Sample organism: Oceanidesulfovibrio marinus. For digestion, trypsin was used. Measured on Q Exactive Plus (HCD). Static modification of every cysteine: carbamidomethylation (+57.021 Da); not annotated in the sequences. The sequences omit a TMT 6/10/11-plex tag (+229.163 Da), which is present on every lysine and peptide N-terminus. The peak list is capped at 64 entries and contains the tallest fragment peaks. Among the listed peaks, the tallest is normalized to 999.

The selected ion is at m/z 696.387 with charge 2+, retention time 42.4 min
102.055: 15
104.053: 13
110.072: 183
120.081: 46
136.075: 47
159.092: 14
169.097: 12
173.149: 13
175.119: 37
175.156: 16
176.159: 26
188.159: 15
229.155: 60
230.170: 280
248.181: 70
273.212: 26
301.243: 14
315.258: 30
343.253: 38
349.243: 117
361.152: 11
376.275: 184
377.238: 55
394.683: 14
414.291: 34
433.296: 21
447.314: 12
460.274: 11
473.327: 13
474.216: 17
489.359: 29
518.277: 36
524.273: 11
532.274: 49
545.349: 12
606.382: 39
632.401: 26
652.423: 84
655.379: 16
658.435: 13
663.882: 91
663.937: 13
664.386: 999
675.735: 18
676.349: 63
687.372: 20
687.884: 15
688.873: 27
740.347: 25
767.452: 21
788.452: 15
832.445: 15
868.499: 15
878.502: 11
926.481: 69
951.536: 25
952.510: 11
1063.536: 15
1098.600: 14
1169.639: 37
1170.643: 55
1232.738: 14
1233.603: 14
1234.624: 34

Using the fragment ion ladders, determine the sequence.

Taking the precursor at m/z 696.387 with its charge of 2+, we get a neutral mass of 1390.759 Da.

y series, reading in from the C-terminus, initial value water plus a proton (19.018):
y1 376.275: +357.257 = K(+229.16)
y2 489.359: +113.084 = L/I
y3 652.423: +163.064 = Y
y4 767.452: +115.029 = D
y5 868.499: +101.047 = T
Going from the last y ion to the whole peptide (MH+): 523.27 = a gap, perhaps F + M(+15.99), or M + Y, after taking off the terminal +229.16

Start at 1.007 (a proton) and follow the b series from the N-terminus:
b1 377.238: +376.231 = F with the terminal +229.16
b2 524.273: +147.035 = M(+15.99)
b4 740.347: +216.074 = a gap, perhaps D + T, or E + S
MH+ minus water minus the last b ion: 633.41 = residues not identified by this step

The peptide matched here is FM(+15.99)TDYLK; its mass is calculated as 1390.757 Da. The ladders do not distinguish L from I.

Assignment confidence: 0.99
Fragment matches: 664.39: precursor-CH4SO²⁺ | 230.17: tag ion | 376.28: y1 | 349.24: a1 | 652.42: y3 | 676.35: b4-CH4SO | 377.24: b1 | 136.08: immonium Y | 120.08: immonium F | 489.36: y2 | 951.54: y6-CH4SO | 740.35: b4 | 767.45: y4 | 868.50: y5 | 104.05: immonium M | 524.27: b2 | 460.27: b2-CH4SO